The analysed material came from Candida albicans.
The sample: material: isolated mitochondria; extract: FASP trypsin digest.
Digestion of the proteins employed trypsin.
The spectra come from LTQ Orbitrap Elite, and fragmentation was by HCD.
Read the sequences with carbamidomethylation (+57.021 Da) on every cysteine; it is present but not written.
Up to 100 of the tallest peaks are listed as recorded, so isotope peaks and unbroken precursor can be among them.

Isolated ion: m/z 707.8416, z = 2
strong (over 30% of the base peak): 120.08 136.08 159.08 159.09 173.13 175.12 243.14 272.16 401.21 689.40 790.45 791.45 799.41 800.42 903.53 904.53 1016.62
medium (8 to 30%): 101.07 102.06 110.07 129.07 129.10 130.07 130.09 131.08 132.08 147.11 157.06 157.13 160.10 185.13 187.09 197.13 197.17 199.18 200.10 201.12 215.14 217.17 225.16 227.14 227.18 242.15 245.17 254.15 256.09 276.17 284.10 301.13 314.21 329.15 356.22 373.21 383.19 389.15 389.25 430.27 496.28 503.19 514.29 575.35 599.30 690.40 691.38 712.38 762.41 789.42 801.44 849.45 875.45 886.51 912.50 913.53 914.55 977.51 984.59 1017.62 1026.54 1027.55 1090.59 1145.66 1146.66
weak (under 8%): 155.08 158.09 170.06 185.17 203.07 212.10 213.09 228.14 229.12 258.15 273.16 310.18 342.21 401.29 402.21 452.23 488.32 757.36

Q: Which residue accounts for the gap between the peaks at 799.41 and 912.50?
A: The match is leucine or isoleucine (L/I): gap 113.09, residue mass 113.08.

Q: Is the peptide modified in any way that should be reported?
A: Nope.

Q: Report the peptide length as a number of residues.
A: A total of 11 residues.

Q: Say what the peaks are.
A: [(175.12, "y(1) +R"), (452.23, "y(3) +NY"), (599.30, "y(4) +F"), (712.38, "y(5) +L"), (799.41, "y(6) +S"), (912.50, "y(7) +I"), (1026.54, "y(8) +N"), (203.07, "b(2) +SD"), (389.15, "b(3) +W"), (503.19, "b(4) +N"), (158.09, "y(1)-NH3"), (314.21, "internal ISL"), (120.08, "imm F"), (136.08, "imm Y"), (159.09, "imm W"), (160.10, "imm W isotope"), (800.42, "y(6) isotope"), (1027.55, "y(8) isotope")]

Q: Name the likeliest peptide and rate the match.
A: SDWNISLFNYR
Match confidence: very strong
Close rivals: none

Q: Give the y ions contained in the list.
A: y1, y3, y4, y5, y6, y7 and y8.

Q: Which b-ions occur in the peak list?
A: b2, b3 and b4.

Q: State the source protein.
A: Threonine dehydratase (ILV1, Q59P56), residues 510 to 520.

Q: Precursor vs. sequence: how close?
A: Referenced to the computed m/z of 707.8411, the error is +0.7 ppm.